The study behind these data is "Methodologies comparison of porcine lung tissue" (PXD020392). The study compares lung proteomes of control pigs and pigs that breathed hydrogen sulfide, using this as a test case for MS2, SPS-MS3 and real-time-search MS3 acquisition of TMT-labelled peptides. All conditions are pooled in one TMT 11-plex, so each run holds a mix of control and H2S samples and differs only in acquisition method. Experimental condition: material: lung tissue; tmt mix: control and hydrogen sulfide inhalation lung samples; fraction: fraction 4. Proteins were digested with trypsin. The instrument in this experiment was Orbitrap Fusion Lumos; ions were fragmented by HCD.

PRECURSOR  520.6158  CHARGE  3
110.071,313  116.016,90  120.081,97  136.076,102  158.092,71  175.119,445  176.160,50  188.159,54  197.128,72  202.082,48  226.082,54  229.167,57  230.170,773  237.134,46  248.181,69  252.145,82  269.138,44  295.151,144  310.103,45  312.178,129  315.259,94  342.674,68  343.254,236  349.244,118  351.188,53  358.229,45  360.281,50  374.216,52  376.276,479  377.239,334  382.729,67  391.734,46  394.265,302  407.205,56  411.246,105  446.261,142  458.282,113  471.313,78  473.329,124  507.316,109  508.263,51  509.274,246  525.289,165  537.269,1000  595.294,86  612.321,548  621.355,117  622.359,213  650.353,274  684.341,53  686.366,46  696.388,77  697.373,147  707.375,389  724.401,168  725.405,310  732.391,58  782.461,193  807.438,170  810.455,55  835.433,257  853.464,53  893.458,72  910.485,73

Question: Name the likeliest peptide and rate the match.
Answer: (+229.16)-FC(+57.02)LGQLSNVHR
ID confidence: confident

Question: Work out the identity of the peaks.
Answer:
110.071  imm. H
120.081  imm. F
158.092  y1-NH3
175.119  y1
202.082  internal SN
230.170  intact tag
237.134  internal VH
295.151  y2-NH3
312.178  y2
349.244  a1
377.239  b1
411.246  y3
508.263  y4-NH3
509.274  a2
525.289  y4
537.269  b2
595.294  y5-NH3
612.321  y5
622.359  a3
650.353  b3
707.375  b4
725.405  y6
807.438  a5
835.433  b5
853.464  y7
893.458  y8-NH3
910.485  y8

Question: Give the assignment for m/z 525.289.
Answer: m/z 525.289 is y4: the last 4 residues (NVHR), charge 1+.

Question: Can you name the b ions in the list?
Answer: b1, b2, b3, b4 and b5.

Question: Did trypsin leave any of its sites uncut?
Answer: No site was missed.